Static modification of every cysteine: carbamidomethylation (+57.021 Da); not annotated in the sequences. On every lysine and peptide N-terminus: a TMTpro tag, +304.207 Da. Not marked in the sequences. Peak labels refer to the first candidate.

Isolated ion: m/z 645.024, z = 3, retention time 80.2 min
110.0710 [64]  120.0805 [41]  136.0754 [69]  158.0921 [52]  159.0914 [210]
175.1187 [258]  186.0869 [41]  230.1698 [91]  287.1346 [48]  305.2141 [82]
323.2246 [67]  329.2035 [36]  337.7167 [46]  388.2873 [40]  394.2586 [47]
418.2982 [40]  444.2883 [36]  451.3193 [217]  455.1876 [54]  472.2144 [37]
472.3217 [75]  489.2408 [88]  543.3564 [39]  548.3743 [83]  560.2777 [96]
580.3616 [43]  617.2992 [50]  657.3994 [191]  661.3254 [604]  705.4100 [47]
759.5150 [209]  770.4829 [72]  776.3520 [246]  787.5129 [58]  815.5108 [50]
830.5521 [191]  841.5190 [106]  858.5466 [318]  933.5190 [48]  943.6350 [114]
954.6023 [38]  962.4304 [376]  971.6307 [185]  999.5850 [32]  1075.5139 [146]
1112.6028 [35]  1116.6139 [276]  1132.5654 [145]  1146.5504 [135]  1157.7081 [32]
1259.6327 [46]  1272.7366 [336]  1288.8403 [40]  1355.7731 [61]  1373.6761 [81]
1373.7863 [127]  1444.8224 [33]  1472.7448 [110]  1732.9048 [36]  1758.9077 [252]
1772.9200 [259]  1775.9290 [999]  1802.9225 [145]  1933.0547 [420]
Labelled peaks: 175.12 y1, 489.24 y4, 560.28 y5, 661.33 y6, 776.35 y7, 962.43 y8, 1075.51 y9, 1146.55 y10, 1259.63 y11, 1373.68 y12, 1472.74 y13, 337.72 b3²⁺, 787.51 b4, 394.26 b4²⁺, 858.55 b5, 971.63 b6, 1157.71 b7, 1272.74 b8, 1373.79 b9, 1444.82 b10, 158.09 y1-NH3, 287.13 y2-NH3, 472.21 y4-NH3, 543.36 b2-NH3, 657.40 b3-NH3, 329.20 b3-NH3²⁺, 770.48 b4-NH3, 841.52 b5-NH3, 954.60 b6-NH3, 1355.77 b9-H2O, 759.52 a4, 830.55 a5, 943.64 a6, 1933.05 parent, 186.09 int. GQ, 159.09 imm(W), 305.21 tag ion
Possible peptides: {"RVNLAIWDTAGQER": 0.99}
Mods: only the fixed ones | Bonds covered: 11 of 13 | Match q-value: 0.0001 | Protein's organism: Mus musculus | Neutral mass: 1932.050 Da | Residues the ladder does not order: G11-E13

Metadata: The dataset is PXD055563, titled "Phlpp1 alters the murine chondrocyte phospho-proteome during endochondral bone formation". Sample origin: Mus musculus. The sample: material: chondrocytes; extract: total protein (unenriched); fraction: 10. Peptides were produced with trypsin as the protease. MS instrument: Orbitrap Fusion Lumos.